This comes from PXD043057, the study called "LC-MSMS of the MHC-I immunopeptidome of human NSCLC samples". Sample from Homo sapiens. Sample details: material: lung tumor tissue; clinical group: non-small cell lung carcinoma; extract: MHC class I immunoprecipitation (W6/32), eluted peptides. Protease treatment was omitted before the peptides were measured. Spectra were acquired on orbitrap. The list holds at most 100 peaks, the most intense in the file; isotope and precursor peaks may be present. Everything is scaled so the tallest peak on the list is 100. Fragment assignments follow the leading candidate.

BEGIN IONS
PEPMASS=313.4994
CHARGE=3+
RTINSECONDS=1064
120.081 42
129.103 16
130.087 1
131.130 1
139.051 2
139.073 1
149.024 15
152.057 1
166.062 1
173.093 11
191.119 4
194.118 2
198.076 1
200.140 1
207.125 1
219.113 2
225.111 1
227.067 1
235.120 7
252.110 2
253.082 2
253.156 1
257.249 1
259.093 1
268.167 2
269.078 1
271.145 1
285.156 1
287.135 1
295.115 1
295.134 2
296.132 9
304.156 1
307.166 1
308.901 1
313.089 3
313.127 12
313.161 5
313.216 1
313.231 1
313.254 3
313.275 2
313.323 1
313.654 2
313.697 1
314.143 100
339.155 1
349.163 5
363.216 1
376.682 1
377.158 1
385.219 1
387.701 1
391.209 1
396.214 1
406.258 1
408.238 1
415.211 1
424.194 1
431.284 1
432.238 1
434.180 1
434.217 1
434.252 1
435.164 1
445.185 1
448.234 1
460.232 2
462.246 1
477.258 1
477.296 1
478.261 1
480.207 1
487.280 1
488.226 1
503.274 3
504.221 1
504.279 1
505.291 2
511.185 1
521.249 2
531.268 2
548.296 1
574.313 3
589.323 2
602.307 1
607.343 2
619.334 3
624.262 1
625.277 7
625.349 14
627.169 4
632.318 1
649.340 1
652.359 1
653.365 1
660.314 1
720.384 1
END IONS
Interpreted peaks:
120.081  immonium F
173.093  y2
191.119  a2
219.113  b2
287.135  y3
349.163  int(PHN)
363.216  int(KPH)
387.701  y8-NH3++
396.214  y8++
424.194  y4
434.252  int(AKPH)
477.258  int(KPHN)
478.261  int(KPHN) isotope
504.221  y5-NH3
521.249  y5
632.318  y6-NH3
649.340  y6
652.359  b6
653.365  b6 isotope
720.384  y7
Proposed peptides:
1. FAAKPHNPG (99%)
Modifications: none
Monoisotopic mass: 937.4770 Da
Precursor mass error: -0.7 ppm
Share of listed intensity explained: 22%
Cleavages seen: 7 of 8
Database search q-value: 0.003
Organism: Homo sapiens
Precursor neutral mass: 937.476 Da